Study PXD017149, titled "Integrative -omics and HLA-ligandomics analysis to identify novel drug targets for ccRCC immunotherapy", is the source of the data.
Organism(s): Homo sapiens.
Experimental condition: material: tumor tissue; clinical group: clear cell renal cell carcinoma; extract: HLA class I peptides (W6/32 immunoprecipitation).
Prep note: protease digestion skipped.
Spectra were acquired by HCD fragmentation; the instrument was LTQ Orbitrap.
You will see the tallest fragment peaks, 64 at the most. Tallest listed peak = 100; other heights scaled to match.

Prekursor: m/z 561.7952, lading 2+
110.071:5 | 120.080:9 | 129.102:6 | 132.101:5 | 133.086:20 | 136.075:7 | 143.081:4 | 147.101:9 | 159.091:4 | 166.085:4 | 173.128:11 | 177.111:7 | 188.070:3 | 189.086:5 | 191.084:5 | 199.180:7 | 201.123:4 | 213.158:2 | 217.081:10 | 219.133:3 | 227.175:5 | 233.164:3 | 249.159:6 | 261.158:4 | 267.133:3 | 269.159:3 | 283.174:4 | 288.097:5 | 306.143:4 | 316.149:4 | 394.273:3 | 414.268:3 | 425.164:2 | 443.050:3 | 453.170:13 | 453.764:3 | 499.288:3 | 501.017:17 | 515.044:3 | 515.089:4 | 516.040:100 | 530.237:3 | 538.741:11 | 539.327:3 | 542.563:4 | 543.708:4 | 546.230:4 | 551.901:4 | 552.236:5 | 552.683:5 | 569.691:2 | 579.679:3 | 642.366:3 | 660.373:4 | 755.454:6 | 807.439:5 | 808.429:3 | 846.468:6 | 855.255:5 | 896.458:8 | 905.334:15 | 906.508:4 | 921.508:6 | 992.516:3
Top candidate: SEVFVDLKW
Estimated probability: 90%
Competing matches: none
Modified residues: none; Elemental formula: C54H79N11O15; Theoretical neutral mass: 1121.5757 Da; Precursor error: +0.1 ppm; Intensity explained: 11%; Bonds covered: 3 of 8; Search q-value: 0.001; Taxon: Homo sapiens; Observed mass: 1121.576 Da
Ion assignments: 120.080 (immonium F), 159.091 (immonium W), 189.086 (a_2), 217.081 (b_2), 316.149 (b_3), 453.764 (y_7++), 642.366 (y_5-H2O), 660.373 (y_5), 807.439 (y_6), 906.508 (y_7)